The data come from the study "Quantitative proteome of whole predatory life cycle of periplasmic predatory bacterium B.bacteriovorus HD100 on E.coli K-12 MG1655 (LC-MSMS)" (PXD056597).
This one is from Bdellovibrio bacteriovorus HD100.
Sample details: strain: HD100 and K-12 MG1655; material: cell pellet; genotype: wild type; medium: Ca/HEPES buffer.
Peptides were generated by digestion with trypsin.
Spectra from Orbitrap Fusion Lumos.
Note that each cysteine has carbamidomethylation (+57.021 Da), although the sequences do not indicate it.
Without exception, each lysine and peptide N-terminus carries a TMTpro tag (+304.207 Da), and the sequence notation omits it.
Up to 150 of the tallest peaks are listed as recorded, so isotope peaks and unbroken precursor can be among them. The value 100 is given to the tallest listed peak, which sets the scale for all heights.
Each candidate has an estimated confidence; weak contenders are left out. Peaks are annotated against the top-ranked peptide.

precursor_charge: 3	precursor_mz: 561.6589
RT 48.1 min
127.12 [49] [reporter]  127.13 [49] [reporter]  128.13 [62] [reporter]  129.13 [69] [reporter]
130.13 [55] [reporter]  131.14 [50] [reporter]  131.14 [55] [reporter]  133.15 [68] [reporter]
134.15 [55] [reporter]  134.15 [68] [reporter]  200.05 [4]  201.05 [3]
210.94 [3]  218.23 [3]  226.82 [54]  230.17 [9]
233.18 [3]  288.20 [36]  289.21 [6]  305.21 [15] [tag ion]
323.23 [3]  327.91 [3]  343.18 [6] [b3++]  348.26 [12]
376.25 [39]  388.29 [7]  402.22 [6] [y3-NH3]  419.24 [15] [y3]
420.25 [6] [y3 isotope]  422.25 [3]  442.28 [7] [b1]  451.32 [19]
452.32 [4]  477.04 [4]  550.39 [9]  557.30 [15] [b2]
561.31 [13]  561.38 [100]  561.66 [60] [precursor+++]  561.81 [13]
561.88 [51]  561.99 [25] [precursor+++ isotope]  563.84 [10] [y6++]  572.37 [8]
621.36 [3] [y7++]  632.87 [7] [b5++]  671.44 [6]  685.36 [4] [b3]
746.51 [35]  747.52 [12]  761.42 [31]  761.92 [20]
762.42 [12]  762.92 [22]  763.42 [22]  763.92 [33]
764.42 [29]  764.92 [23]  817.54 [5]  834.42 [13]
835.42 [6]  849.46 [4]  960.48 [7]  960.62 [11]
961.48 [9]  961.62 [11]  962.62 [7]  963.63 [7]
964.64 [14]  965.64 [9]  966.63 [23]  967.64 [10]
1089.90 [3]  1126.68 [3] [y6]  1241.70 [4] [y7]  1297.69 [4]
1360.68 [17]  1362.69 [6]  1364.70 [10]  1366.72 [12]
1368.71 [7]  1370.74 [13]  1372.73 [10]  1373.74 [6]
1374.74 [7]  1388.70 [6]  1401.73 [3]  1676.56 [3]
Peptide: HDQFKPFR (good)
Chemical formula: C66[13C]14H121N17[15N]4O18
Calculated monoisotopic mass: 1681.9550 Da
Intensity explained: 46%
Protein's organism: Bdellovibrio bacteriovorus